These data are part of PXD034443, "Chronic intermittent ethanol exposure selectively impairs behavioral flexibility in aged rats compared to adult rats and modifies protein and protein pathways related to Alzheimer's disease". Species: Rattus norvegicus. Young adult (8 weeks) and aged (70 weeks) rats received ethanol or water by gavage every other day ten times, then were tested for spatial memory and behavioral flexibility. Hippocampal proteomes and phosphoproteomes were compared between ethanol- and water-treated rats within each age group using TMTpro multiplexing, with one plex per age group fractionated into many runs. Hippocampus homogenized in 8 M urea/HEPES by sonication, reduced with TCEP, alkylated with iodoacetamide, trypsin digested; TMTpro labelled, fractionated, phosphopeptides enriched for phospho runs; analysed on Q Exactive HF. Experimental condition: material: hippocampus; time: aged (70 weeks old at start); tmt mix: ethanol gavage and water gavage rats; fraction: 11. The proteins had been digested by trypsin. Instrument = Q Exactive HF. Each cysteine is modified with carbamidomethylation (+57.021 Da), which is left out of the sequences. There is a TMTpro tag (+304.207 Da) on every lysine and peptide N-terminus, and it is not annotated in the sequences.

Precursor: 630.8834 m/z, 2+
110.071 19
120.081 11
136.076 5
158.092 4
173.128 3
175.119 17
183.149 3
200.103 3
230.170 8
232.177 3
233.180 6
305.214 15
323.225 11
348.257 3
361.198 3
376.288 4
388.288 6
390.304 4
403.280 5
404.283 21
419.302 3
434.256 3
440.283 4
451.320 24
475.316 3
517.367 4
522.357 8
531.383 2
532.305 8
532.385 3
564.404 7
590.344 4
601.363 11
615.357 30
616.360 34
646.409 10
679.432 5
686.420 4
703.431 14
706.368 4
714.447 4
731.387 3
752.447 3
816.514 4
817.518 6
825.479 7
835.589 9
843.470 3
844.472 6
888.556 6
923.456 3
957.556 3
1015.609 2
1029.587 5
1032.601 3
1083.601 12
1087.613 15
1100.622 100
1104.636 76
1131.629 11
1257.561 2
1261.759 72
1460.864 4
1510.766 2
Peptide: LLDGLAQAR, 0.90
Calculated monoisotopic mass: 1259.7522 Da; Error: +0.0 ppm; Matched intensity: 15%; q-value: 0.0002; Protein match: 1-phosphatidylinositol 4,5-bisphosphate phosphodiesterase beta-3 (Plcb3, Q99JE6); Residues: 991-999; Protein's organism: Rattus norvegicus; Residues whose order the peaks leave open: A6-Q7
Ions assigned: y1 at 175.119 | y6 at 615.357 | y8 at 843.470 | b2 at 531.383 | b3 at 646.409 | b4 at 703.431 | b5 at 816.514 | b7 at 1015.609 | y1-NH3 at 158.092 | a1 at 390.304 | intact tag at 305.214